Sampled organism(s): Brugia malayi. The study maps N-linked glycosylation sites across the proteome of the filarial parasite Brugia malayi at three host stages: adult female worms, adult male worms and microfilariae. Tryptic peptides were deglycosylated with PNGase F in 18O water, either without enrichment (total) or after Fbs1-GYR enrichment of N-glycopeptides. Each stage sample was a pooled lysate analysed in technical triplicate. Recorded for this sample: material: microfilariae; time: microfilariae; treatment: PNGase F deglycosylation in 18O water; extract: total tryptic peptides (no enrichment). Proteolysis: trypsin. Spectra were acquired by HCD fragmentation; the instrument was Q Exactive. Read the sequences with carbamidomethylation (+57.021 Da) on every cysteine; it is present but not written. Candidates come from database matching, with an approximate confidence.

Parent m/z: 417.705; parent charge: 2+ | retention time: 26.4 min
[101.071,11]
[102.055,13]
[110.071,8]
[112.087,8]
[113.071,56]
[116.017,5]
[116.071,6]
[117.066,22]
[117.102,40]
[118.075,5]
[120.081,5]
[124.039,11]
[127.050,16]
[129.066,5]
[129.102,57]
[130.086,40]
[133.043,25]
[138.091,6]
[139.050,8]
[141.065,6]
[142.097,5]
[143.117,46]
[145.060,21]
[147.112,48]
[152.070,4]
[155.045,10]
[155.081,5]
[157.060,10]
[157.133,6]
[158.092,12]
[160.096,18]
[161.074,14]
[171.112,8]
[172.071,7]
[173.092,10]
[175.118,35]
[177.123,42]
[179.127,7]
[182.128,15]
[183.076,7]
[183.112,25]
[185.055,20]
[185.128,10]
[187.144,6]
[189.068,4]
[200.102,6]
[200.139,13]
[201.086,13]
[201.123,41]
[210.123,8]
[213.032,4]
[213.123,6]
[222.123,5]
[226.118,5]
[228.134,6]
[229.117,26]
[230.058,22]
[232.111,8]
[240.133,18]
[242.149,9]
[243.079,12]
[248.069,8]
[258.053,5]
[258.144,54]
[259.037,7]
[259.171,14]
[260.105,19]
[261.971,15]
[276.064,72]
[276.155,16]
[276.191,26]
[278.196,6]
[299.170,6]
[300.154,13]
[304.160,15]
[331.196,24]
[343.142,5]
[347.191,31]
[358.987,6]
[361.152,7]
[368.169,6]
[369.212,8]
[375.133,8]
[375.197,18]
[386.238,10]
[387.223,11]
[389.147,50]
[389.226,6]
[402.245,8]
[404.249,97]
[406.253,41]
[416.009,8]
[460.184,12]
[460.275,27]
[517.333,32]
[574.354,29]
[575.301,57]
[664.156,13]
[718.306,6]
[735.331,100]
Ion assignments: immonium E 102.055; y1-H2O 129.102; y1-NH3 130.086; immonium C(cam) 133.043; y1 147.112; a2 232.111; y2-H2O 258.144; b2 260.105; y2 276.155; int DLA 300.154; y3 347.191; y6++ 368.169; b3 375.133; int CDL 389.147; int CDLA 460.184; y4 460.275; y5 575.301; y6-NH3 718.306; y6 735.331
Ranked matches: {"VCDLAEK": "near certain, 99%"}
PTMs: only the fixed ones
Chemical formula: C34H59N9O13S
Calculated mass: 833.3953 Da
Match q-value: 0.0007
Source protein: BMA-CCT-6, isoform a (bma-cct-6, A0A0K0IYN9)
Species: Brugia malayi